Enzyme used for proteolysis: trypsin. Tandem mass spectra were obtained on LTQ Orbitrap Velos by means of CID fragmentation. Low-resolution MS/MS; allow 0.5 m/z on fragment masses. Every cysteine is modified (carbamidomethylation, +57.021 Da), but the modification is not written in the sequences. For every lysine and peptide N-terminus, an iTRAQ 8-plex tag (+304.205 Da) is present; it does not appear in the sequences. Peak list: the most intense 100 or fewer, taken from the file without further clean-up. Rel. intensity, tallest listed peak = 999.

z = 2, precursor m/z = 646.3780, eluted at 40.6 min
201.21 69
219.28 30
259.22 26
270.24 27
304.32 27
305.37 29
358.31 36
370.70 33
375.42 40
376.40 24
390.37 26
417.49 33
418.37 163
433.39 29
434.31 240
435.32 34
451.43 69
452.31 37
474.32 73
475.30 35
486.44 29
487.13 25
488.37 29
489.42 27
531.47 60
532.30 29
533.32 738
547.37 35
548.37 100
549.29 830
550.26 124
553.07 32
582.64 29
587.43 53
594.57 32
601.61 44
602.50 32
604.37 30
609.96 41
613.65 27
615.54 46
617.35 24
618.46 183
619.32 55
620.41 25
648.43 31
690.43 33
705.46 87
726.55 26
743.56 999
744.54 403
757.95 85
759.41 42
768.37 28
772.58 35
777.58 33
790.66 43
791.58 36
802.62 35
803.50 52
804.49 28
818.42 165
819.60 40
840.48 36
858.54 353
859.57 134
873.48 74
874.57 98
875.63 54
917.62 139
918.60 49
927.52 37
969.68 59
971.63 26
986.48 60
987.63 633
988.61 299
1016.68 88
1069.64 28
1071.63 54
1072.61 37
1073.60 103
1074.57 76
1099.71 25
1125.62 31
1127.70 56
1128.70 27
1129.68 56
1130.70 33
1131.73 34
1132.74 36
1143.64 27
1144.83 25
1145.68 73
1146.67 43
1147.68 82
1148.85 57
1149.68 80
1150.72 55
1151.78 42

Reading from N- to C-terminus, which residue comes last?
Arginine (R).

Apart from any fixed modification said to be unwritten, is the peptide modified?
No, none.

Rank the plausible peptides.
EDVGLVVTR, 0.99

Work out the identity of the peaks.
259.22 y2-NH3 | 358.31 y3-NH3 | 375.42 y3 | 434.31 b1 | 435.32 b1+i | 474.32 y4 | 549.29 b2 | 550.26 b2+i | 587.43 y5 | 648.43 b3 | 705.46 b4 | 726.55 y7-NH3 | 743.56 y7 | 744.54 y7+i | 818.42 b5 | 819.60 b5+i | 858.54 y8 | 859.57 y8+i | 917.62 b6 | 918.60 b6+i | 1016.68 b7 | 1099.71 b8-H2O

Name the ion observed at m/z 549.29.
At m/z 549.29: b2, corresponding to the first 2 residues (ED), charge 1+.